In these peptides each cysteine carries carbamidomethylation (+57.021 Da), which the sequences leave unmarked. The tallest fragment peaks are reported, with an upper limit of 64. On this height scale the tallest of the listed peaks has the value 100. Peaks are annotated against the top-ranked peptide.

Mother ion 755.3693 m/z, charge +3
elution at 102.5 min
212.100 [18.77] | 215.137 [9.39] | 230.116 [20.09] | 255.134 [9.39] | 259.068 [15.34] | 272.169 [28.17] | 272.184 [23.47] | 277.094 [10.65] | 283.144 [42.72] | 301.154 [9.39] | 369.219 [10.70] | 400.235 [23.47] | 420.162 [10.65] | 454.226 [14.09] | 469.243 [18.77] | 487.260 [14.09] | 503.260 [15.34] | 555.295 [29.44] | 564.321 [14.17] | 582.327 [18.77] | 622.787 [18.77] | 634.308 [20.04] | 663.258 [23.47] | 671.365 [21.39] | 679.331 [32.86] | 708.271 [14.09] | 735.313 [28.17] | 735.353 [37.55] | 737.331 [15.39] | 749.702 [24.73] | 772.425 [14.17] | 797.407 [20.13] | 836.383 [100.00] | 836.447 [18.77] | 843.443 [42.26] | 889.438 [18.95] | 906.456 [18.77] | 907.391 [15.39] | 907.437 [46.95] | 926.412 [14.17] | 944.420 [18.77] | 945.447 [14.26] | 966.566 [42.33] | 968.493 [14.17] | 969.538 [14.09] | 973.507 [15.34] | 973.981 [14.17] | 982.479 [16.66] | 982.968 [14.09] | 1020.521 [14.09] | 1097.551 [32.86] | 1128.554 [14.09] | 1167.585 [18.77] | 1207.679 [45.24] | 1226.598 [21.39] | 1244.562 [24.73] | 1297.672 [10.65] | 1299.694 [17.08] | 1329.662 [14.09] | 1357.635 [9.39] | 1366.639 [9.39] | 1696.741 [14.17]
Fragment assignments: b3-H2O 212.100, b3 230.116, y2 272.169, b4-H2O 283.144, b4 301.154, y3 400.235, y8++ 454.226, b6 469.243, y4 487.260, internal IEM[+15.9949]I 503.260, b7-H2O 564.321, b7 582.327, y5 634.308, y6 735.353, prec-NH3+++ 749.702, y7 836.383, y16-H2O++ 889.438, y8 907.437, b11 968.493, y18-NH3++ 973.981, y18++ 982.479, y9 1020.521, b12 1097.551, b13-H2O 1226.598, b13 1244.562
Peptide candidates: {"AGTAPALGTDIEM[+15.9949]IATTM[+15.9949]SQPR": "99%"}
Monoisotopic mass: 2263.0824 Da | Precursor mass error: +1.6 ppm | Matched intensity: 48% | Backbone bonds with an ion: 14 of 21 | Residues whose order the peaks leave open: A1-T3, P5-A6, G8-I11, P21-R22

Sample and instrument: Derived from Fasciola hepatica. Recorded for this sample: material: extracellular vesicles from excretory-secretory products; time: adult stage, 5 h culture; extract: gravity flow dialysis isolation. Proteins were proteolysed with trypsin.